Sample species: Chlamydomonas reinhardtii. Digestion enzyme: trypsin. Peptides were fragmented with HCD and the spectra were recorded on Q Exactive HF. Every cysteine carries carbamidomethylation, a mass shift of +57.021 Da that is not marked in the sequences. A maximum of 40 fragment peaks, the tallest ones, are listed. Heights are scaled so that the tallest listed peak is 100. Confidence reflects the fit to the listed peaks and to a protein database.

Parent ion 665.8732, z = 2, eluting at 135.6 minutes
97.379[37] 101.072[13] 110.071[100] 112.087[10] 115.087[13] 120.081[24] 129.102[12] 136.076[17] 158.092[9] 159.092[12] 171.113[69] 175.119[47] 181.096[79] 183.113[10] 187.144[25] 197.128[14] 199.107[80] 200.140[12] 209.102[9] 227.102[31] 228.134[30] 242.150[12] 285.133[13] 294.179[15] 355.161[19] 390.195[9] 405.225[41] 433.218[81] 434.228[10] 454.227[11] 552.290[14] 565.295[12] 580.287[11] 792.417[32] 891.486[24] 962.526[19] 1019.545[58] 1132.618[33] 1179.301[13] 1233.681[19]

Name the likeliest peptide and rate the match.
PTIGAVQVTTSTR
Confidence: 99%
Other contenders: none close

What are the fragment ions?
175.119 → y1 +R
565.295 → y5
792.417 → y7 +QV
891.486 → y8 +V
962.526 → y9 +A
1019.545 → y10 +G
1132.618 → y11 +I
1233.681 → y12 +T
199.107 → b2 +PT
158.092 → y1-NH3
181.096 → b2-H2O
294.179 → b3-H2O
171.113 → a2
200.140 → internal VQ-CO
228.134 → internal VQ
242.150 → internal IGA
101.072 → Imm-Q
112.087 → Imm-R-NH3

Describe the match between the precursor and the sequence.
With a calculated m/z of 665.8699, the error comes to +5.0 ppm.

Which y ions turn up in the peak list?
y1, y5, y7, y8, y9, y10, y11 and y12.